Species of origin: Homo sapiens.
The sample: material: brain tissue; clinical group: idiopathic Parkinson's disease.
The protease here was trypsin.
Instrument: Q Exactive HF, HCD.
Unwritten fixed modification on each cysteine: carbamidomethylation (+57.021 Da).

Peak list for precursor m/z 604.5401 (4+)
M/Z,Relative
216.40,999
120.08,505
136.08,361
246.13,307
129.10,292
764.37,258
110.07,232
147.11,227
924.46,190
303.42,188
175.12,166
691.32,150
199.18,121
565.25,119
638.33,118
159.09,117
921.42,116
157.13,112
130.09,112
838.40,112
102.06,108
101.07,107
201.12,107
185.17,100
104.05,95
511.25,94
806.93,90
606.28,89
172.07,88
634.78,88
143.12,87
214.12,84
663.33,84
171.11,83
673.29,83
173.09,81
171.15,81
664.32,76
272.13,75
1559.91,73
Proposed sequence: MHAPQVADAILGNQMFTHYDR, good
Molecular formula: C105H159N31O31S2
Precursor error: +2.2 ppm
Share of listed intensity explained: 35%
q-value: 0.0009
Protein match: Clathrin heavy chain 1 (CLTC, Q00610)
Taxon: Homo sapiens
Precursor neutral mass: 2414.131 Da
Interpreted peaks:
imm(Q)	101.07
imm(M)	104.05
imm(H)	110.07
imm(F)	120.08
imm(Y)	136.08
y1	175.12
y2-H2O	272.13
internal-PQVAD	511.25
b5	565.25
y10^2	634.78
b6	664.32
y5	691.32
y6	838.40
b9	921.42